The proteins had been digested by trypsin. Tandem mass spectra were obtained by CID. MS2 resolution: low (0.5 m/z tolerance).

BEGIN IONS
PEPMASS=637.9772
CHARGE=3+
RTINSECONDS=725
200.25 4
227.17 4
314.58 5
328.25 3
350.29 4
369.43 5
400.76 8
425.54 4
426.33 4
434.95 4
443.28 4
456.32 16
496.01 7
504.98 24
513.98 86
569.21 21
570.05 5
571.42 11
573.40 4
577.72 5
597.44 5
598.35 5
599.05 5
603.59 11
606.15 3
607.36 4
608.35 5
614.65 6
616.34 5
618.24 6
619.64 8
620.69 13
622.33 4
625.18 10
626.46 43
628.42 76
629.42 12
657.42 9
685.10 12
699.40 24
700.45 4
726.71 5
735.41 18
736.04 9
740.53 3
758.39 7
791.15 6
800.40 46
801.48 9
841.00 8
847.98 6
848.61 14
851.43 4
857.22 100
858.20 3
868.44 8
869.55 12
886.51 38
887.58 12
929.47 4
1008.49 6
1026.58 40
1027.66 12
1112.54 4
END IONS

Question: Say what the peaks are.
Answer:
456.32: y4
571.42: y5
699.40: y7
350.29: y7++
800.40: y8
400.76: y8++
929.47: y9
1026.58: y10
513.98: y10++
685.10: y13++
735.41: y14++
857.22: y16++
200.25: b2
443.28: b4
657.42: b6
758.39: b7
886.51: b8
1112.54: b10
607.36: b11++
841.00: b16++
1008.49: y10-H2O
504.98: y10-H2O++
740.53: b7-H2O
868.44: b8-H2O
628.42: y6 or y12++
869.55: b17++ or b8-NH3
700.45: y7 13C
801.48: y8 13C
887.58: b8 13C
1027.66: y10 13C

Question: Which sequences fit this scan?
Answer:
  AKNETLTQPETAGDSHGR, secure